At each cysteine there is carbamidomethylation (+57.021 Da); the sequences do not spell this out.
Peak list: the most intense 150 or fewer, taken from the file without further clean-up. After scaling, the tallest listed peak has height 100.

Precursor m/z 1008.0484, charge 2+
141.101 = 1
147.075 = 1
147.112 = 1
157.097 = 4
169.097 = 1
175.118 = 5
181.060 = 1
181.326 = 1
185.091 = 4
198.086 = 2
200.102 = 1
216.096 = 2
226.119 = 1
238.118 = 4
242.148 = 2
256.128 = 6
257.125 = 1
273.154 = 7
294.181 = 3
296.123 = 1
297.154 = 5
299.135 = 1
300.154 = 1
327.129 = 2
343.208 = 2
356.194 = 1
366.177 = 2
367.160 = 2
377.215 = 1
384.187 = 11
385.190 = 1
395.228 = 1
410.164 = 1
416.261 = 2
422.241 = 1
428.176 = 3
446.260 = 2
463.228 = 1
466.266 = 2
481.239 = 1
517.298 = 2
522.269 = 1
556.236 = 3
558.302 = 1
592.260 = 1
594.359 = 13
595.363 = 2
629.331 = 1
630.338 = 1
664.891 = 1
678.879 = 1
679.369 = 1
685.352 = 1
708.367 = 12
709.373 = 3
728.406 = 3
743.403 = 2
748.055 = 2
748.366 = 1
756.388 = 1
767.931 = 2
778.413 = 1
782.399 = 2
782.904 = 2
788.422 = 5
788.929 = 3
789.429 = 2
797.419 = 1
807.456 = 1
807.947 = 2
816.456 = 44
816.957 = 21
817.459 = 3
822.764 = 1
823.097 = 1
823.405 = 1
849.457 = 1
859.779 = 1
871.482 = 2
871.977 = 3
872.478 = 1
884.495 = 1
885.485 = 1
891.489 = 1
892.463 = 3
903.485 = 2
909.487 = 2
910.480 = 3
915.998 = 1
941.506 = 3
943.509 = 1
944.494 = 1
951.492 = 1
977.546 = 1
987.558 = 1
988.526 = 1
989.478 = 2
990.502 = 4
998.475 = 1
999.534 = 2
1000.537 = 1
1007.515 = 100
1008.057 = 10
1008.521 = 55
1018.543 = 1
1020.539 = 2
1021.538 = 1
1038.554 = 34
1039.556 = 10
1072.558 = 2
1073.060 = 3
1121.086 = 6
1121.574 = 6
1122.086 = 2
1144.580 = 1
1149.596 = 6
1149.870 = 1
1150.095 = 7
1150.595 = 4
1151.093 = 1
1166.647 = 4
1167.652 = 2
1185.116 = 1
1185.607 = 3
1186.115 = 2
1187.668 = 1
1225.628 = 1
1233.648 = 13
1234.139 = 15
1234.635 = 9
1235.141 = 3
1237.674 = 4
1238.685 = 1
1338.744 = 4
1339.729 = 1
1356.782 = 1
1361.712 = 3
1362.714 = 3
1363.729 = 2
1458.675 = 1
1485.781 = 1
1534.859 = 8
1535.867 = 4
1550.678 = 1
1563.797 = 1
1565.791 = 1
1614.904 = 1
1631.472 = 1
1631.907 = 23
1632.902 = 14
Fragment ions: y16 2+ (816.456), y10 (1038.554), y16 (1631.907), y16 2+ M+1 (816.957), y16 M+1 (1632.902), int PPVTAK (594.359), b4 (384.187), y10 M+1 (1039.556), y15 (1534.859), b3 (256.128), int PAQ (297.154), b2 (185.091), y11 (1166.647), y12 (1237.674), b3-H2O (238.118), a2 (157.097), y13 (1338.744), y15 M+1 (1535.867), int PPV (294.181), y17-NH3 2+ (871.977), y16 2+ M+2 (817.459), y9 (941.506), y4 (446.260), int PPVTAK M+1 (595.363), precursor-NH3 2+ (999.534), y10-H2O (1020.539), y15 2+ (767.931), y11 M+1 (1167.652), b4-NH3 (367.160), y17-H2O 2+ (871.482), int AGL (242.148), y16-NH3 2+ (807.947), y5 (517.298), int PPVTA (466.266), b4-H2O (366.177), int PPVT (395.228), b5 (481.239), y10-H2O M+1 (1021.538), y17-NH3 2+ M+1 (872.478), int QP (226.119), y18 2+ (915.998), int QQ (257.125), int PPAQQ (522.269), a4 (356.194), int QPPV (422.241), y16-H2O 2+ (807.456), b8 (778.413), y12 M+1 (1238.685), y1 (147.112), int GLE (300.154), int AQ (200.102), b10 (977.546), b5-H2O (463.228), b4 M+1 (385.190), int PA-CO (141.101), int PA (169.097), y7-NH3 (756.388)
Likeliest peptide: SPAQPPVTAKPPAQQAGLEK
Match confidence: secure, 99%
PTMs: none; Chemical formula: C89H147N25O28; Explained intensity: 42%; Backbone bonds with an ion: 12 of 19; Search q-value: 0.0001; Source protein: Protein piccolo (Pclo, Q9QYX7); Protein positions: 299-318; Taxon: Mus musculus; Precursor neutral mass: 2014.082 Da; Residues the ladder does not order: S1-P2, P6-V7, P12-Q15, G17-E19

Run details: In terms of species, the sample is from Mus musculus. The sample: genotype: wild type. Proteins were proteolysed with trypsin. Spectra were recorded on Q Exactive Plus using HCD fragmentation.